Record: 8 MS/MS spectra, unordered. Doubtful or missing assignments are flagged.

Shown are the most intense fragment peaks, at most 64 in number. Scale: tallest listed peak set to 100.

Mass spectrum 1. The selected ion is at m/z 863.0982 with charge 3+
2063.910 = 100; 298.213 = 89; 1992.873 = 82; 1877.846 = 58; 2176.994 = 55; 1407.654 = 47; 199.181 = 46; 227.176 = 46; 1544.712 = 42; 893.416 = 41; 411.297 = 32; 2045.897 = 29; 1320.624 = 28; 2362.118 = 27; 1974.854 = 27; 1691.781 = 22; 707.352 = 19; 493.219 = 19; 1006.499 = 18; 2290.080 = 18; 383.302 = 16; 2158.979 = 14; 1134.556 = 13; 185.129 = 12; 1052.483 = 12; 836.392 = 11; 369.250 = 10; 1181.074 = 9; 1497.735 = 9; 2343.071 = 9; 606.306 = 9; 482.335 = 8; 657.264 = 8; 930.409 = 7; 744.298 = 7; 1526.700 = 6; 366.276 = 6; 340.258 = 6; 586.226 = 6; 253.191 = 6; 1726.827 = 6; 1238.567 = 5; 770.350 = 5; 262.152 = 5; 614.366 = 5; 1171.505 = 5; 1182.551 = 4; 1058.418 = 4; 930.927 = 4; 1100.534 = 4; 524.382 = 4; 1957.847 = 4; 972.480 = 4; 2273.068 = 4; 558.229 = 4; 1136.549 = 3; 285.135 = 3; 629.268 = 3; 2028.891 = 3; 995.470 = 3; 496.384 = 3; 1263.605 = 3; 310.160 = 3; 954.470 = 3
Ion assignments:
mz,ion
262.152,y2 +SR
1992.873,y18
2063.910,y19 +A
2176.994,y20 +L
2290.080,y21 +L
227.176,b2 +LI
298.213,b3 +A
411.297,b4 +L
524.382,b5 +L
1974.854,y18-H2O
2045.897,y19-H2O
2158.979,y20-H2O
2273.068,y21-NH3
199.181,a2
383.302,a4
496.384,a5
185.129,int IA
285.135,int FH
369.250,int ALLA
Candidates:
#1 LIALLANGEFHS(fo)GEQLGETLGM(ox)SR (confidence 25%)
#2 LIALLANGEFHSGEQLGET(fo)LGM(ox)SR (confidence 10%)
#3 something unlisted (confidence 65%)
The fragments leave the site open.

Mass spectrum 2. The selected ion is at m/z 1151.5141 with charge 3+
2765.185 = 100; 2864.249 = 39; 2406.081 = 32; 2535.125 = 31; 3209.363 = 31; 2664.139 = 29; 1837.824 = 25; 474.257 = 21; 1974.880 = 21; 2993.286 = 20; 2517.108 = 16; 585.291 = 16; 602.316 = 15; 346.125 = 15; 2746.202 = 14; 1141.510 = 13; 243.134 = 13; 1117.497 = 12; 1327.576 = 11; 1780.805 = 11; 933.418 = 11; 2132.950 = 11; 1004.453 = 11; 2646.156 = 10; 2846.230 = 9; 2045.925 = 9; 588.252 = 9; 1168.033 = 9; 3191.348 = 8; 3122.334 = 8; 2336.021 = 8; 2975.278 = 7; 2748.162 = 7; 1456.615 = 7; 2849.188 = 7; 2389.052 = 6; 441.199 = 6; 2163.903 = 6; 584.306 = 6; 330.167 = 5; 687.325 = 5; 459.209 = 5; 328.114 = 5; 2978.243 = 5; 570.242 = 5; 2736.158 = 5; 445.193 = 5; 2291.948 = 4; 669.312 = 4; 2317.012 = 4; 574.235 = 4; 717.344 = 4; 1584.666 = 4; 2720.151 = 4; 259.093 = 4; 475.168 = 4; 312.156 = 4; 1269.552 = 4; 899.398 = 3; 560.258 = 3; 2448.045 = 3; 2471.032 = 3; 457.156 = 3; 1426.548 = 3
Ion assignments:
mz,ion
474.257,y4
602.316,y5 +Q
717.344,y6 +D
933.418,y8 +SE
1004.453,y9 +A
1141.510,y10 +H
1327.576,y12 +GE
1456.615,y13 +E
1584.666,y14 +Q
1780.805,y16 +PV
1837.824,y17 +G
1974.880,y18 +H
2045.925,y19 +A
2132.950,y20 +S
1168.033,y22^2 +TT
2406.081,y23 +A
2535.125,y24 +E
2664.139,y25 +E
2765.185,y26 +T
2864.249,y27 +V
2993.286,y28 +E
3122.334,y29 +E
3209.363,y30 +S
243.134,b2 +LE
330.167,b3 +S
459.209,b4 +E
588.252,b5 +E
687.325,b6 +V
1117.497,b10
2448.045,b23
2978.243,b28
584.306,y5-H2O
585.291,y5-NH3
2317.012,y22-H2O
2389.052,y23-NH3
2517.108,y24-H2O
2646.156,y25-H2O
2748.162,y26-NH3
2846.230,y27-H2O
2975.278,y28-H2O
3191.348,y30-H2O
312.156,b3-H2O
441.199,b4-H2O
570.242,b5-H2O
669.312,b6-H2O
899.398,b8-H2O
560.258,a5
259.093,int EE
328.114,int ESE-H2O
346.125,int ESE
445.193,int SEEV
475.168,int ESEE
Candidates:
#1 LESEEVTEEATTSAHGPVQEGEHASEDQPTEK as its M+1 isotope (confidence 99%)
Chemical formula: C141H219N39O62 | Calculated mass: 3450.5183 Da | Explained intensity: 91% | Order taken from the database: L1-E2, P17-V18, G21-E22, S25-E26, P29-K32

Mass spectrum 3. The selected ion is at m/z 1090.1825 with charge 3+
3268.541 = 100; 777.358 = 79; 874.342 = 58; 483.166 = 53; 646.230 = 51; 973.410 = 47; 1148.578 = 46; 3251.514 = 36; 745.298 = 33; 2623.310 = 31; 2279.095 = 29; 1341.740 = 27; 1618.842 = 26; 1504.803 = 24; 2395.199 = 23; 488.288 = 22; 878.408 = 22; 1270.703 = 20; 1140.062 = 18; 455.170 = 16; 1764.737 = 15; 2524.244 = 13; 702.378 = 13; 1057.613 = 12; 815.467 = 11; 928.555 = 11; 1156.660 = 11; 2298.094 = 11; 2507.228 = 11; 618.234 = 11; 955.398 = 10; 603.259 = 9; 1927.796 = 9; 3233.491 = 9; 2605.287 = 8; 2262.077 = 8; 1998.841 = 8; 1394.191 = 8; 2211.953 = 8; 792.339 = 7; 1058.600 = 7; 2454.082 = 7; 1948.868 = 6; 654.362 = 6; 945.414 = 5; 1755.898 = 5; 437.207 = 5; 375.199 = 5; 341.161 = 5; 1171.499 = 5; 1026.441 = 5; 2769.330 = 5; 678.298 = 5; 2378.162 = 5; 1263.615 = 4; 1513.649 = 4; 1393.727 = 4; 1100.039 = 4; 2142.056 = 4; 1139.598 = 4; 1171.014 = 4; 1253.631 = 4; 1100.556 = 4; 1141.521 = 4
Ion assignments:
mz,ion
375.199,y3 +AER
488.288,y4 +I
702.378,y6 +VD
815.467,y7 +I
928.555,y8 +L
1156.660,y10 +VE
1270.703,y11 +N
1341.740,y12 +A
1504.803,y13 +Y
1618.842,y14 +N
1755.898,y15 +H
2142.056,y19
1100.039,y20^2 +G
1148.578,y21^2 +P
2395.199,y22 +V
2524.244,y23 +E
2623.310,y24 +V
483.166,b4
646.230,b5 +Y
745.298,b6 +V
874.342,b7 +E
973.410,b8 +V
1513.649,b14
1764.737,b16 +HN
1927.796,b17 +Y
1998.841,b18 +A
2211.953,b20 +NV
2454.082,b22 +EL
2279.095,y21-NH3
1140.062,y21-NH3^2
2378.162,y22-NH3
2507.228,y23-NH3
1253.631,y23-H2O^2
2605.287,y24-H2O
2769.330,y25-NH3
955.398,b8-H2O
455.170,a4
618.234,a5
945.414,a8
3268.541,prec
Candidates:
#1 (fo)-MADHYVEVPGGTNNHNYANVELIVDIAER (confidence 90%)
Chemical formula: C141H214N40O48S | Calculated mass: 3267.5255 Da | Explained intensity: 75% | Order taken from the database: M1-H4, G11-N14, V24-D25, A27-R29

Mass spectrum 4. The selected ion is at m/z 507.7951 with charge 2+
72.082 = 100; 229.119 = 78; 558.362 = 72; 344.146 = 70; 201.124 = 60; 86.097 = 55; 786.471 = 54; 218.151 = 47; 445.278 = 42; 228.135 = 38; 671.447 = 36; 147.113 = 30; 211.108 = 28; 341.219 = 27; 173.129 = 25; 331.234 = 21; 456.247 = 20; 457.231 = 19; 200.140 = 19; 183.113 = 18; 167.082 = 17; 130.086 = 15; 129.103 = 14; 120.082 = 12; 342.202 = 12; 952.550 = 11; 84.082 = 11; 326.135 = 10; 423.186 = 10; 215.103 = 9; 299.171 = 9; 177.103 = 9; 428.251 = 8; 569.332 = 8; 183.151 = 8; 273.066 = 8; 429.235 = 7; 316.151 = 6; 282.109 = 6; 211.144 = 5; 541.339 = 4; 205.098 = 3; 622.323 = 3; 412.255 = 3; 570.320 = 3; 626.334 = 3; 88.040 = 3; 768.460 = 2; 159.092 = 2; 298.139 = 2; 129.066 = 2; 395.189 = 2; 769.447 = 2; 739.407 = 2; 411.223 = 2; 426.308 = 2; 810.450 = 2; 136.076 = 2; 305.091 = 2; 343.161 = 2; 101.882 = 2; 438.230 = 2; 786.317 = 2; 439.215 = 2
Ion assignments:
mz,ion
147.113,y1 +K
218.151,y2 +A
331.234,y3 +I
445.278,y4 +N
558.362,y5 +L
671.447,y6 +L
786.471,y7 +D
229.119,b2 +(fo)-TV
344.146,b3 +D
457.231,b4 +L
570.320,b5 +L
129.103,y1-H2O
130.086,y1-NH3
200.140,y2-H2O
428.251,y4-NH3
541.339,y5-NH3
768.460,y7-H2O
769.447,y7-NH3
211.108,b2-H2O
326.135,b3-H2O
439.215,b4-H2O
201.124,a2
316.151,a3
429.235,a4
215.103,int VD
228.135,int LN
299.171,int NIA
341.219,int LLN
342.202,int DLL
412.255,int LNIA
456.247,int DLLN
72.082,imm(V)
84.082,imm(K-NH3)
86.097,imm(L/I)
88.040,imm(D)
Candidates:
#1 (fo)-TVDLLNIAK (confidence 65%)
#2 T(fo)VDLLNIAK (confidence 20%)
The fragments leave the site open.

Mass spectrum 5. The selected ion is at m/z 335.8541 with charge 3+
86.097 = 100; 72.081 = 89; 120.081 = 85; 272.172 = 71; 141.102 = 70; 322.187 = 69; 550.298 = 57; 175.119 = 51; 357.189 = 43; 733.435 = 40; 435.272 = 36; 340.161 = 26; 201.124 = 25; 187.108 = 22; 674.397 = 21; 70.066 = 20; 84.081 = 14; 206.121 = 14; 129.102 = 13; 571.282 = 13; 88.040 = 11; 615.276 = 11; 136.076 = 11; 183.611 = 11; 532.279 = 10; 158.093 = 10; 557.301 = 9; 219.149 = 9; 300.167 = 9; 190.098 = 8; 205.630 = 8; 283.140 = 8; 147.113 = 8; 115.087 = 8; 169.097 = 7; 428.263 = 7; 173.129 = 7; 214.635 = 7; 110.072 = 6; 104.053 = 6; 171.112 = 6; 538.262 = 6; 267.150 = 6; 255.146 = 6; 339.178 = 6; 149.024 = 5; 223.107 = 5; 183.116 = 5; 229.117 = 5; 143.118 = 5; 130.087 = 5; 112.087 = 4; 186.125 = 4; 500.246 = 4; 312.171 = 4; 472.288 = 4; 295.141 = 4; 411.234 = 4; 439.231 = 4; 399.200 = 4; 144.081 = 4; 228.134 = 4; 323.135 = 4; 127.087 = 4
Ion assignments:
mz,ion
175.119,y1 +R
322.187,y2 +F
435.272,y3 +I
550.298,y4 +D
186.125,b1 +(cam)-K
300.167,b2 +N
357.189,b3 +G
571.282,b5 +VD
158.093,y1-NH3
283.140,b2-NH3
339.178,b3-H2O
340.161,b3-NH3
439.231,b4-NH3
272.172,a2
201.124,int DI-CO
229.117,int DI
72.081,imm(V)
84.081,imm(K-NH3)
86.097,imm(L/I)
88.040,imm(D)
112.087,imm(R-NH3)
120.081,imm(F)
Candidates:
#1 (cam)-KNGVDIFR (confidence 70%)
#2 K(cam)NGVDIFR (confidence 20%)
The fragments leave the site open.

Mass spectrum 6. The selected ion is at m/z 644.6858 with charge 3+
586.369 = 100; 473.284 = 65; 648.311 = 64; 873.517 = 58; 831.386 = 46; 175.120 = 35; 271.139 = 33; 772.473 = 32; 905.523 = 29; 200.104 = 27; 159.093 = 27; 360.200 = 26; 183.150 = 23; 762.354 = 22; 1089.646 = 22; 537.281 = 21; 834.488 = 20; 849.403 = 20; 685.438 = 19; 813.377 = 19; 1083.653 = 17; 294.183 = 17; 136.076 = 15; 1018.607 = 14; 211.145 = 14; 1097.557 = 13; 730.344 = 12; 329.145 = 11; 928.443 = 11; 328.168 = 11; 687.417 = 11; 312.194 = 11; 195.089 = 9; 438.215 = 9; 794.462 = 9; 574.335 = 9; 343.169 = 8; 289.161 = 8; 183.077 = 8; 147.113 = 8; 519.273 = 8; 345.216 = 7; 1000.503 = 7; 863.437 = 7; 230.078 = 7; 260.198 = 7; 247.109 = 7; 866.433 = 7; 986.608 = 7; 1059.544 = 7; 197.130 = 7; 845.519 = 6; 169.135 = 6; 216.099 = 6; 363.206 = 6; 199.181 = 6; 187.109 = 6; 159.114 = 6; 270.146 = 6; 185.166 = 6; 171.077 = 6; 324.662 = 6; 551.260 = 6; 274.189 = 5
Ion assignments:
mz,ion
175.120,y1 +R
289.161,y2 +N
360.200,y3 +A
473.284,y4 +I
586.369,y5 +L
685.438,y6 +V
772.473,y7 +S
873.517,y8 +T
986.608,y9 +I
1083.653,y10 +P
849.403,b9
1059.544,b11 +PI
343.169,y3-NH3
329.145,b4-H2O
730.344,b8-H2O
831.386,b9-H2O
928.443,b10-H2O
159.114,int SV-CO
183.150,int PI-CO
187.109,int SV
211.145,int PI
216.099,int TN
294.183,int TPI-H2O
312.194,int TPI
Candidates:
#1 TGSTNTSVTPITSVLIANR (confidence 99%)
Chemical formula: C81H142N24O30 | Calculated mass: 1931.0324 Da | Explained intensity: 52% | Order taken from the database: T1-T9

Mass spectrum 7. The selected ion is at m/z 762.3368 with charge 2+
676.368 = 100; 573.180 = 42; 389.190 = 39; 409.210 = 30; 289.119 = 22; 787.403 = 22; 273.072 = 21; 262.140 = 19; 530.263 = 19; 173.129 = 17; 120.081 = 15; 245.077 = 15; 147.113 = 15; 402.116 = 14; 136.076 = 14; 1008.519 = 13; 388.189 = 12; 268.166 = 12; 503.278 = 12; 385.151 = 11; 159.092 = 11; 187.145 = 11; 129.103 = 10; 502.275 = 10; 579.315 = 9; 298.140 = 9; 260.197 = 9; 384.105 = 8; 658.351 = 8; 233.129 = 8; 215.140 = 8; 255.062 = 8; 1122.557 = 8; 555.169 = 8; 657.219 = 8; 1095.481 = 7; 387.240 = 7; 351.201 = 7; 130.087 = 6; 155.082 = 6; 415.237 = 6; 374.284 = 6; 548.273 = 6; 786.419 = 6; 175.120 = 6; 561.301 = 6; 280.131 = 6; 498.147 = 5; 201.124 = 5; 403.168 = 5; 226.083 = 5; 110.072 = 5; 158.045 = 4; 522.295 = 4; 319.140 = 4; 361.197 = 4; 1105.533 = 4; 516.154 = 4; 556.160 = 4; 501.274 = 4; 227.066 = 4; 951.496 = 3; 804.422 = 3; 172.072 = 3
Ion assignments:
mz,ion
147.113,y1 +K
262.140,y2 +D
409.210,y3 +F
522.295,y4 +L
579.315,y5 +G
676.368,y6 +P
804.422,y7 +Q
951.496,y8 +F
1008.519,y9 +G
1122.557,y10 +N
158.045,b1 +(fo)-E
273.072,b2 +D
402.116,b3 +E
516.154,b4 +N
573.180,b5 +G
129.103,y1-H2O
130.087,y1-NH3
561.301,y5-H2O
658.351,y6-H2O
786.419,y7-H2O
787.403,y7-NH3
1105.533,y10-NH3
255.062,b2-H2O
384.105,b3-H2O
498.147,b4-H2O
555.169,b5-H2O
245.077,a2
155.082,int PG
172.072,int NG
268.166,int PGL
319.140,int NGF
415.237,int PGLF
530.263,int PGLFD
120.081,imm(F)
Candidates:
#1 (fo)-EDENGFQPGLFDK (confidence 90%)
Chemical formula: C67H94N16O25 | Calculated mass: 1522.6576 Da | Explained intensity: 62% | Order taken from the database: none

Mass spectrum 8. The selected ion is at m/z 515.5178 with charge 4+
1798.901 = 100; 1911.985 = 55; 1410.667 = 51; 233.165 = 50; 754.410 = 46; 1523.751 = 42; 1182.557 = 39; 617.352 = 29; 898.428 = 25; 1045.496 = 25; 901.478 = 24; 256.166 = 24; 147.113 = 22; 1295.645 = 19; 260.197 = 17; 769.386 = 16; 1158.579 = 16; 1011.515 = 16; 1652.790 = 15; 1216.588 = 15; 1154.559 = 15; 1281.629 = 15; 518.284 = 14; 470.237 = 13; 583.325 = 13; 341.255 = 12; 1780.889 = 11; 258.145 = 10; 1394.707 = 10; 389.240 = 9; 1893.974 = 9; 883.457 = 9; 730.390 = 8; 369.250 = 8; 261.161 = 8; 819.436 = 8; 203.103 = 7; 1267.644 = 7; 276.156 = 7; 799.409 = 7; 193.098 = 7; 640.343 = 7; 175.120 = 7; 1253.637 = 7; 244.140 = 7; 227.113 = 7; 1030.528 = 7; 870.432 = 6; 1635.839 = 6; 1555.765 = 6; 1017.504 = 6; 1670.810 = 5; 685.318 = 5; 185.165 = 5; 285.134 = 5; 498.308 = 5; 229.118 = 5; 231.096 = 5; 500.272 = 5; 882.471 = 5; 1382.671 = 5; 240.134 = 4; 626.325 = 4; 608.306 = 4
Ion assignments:
mz,ion
147.113,y1 +K
276.156,y2 +E
389.240,y3 +L
518.284,y4 +E
617.352,y5 +V
754.410,y6 +H
901.478,y7 +F
1030.528,y8 +E
1216.588,y10 +GE
1555.765,y13 +PEI
1798.901,y15 +SR
1911.985,y16 +L
261.161,b2 +FL
730.390,b6
1158.579,b10
1670.810,b14
258.145,y2-H2O
500.272,y4-H2O
769.386,y13-H2O^2
1780.889,y15-H2O
1893.974,y16-H2O
244.140,b4-NH3^2
233.165,a2
229.118,int VE
285.134,int FH
470.237,int SRPE
Candidates:
#1 FLSRPEIGEEFHVELEK (confidence 99%)
Chemical formula: C94H143N23O29 | Calculated mass: 2058.0422 Da | Explained intensity: 51% | Order taken from the database: S3-R4, P5-E6, G8-E9

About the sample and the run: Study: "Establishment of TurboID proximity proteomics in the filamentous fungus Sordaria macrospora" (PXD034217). The analysed material came from Sordaria macrospora. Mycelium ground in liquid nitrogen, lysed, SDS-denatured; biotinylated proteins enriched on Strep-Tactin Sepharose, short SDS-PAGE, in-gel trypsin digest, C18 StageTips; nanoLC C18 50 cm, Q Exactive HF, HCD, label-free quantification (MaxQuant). Peptides were generated by digestion with trypsin. The instrument was Q Exactive HF. Fragment m/z values are singly charged equivalents where a charge could be assigned, and as recorded otherwise.